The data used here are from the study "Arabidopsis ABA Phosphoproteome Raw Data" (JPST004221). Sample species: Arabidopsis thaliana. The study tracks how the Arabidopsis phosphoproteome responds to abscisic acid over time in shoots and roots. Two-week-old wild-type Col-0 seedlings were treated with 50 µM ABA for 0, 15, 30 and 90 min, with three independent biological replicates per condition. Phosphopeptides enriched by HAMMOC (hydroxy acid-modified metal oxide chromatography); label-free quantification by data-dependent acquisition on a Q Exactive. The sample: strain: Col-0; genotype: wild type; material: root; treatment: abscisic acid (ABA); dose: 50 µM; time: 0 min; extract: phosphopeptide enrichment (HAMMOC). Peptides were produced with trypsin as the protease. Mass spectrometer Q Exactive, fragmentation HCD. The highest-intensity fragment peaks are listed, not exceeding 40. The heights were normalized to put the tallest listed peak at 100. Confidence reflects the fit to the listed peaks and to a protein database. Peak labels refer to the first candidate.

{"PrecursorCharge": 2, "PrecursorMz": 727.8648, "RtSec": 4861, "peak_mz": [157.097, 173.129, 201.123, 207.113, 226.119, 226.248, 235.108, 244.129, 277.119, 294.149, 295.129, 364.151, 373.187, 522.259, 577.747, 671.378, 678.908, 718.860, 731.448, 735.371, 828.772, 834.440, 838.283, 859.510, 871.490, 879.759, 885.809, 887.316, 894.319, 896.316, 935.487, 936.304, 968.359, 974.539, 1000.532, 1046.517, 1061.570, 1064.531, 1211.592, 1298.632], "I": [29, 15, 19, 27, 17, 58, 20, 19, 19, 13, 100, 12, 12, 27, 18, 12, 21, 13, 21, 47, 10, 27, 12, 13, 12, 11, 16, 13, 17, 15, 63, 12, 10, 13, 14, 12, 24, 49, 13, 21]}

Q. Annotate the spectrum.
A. 294.149 -> y2 +M[Oxidation]K | 522.259 -> y4 +DL | 735.371 -> y6 +NV | 834.440 -> y7 +V | 935.487 -> y8 +T | 1064.531 -> y9 +E | 1211.592 -> y10 +F | 1298.632 -> y11 +S | 157.097 -> b2 +GV | 244.129 -> b3 +S | 277.119 -> y2-NH3 | 671.378 -> y6-CH4SO | 871.490 -> y8-CH4SO | 1000.532 -> y9-CH4SO | 1046.517 -> y9-H2O | 226.119 -> b3-H2O | 373.187 -> b4-H2O | 718.860 -> p-H2O++ | 173.129 -> int. TV-CO | 201.123 -> int. TV | 207.113 -> int. SF-CO | 235.108 -> int. SF | 364.151 -> int. SFE

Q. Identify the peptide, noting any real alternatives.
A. GVSFETVNVDLM[Oxidation]K
Probability correct: 0.99

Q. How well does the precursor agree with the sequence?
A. m/z calculated: 727.8634. Resulting error: +1.9 ppm.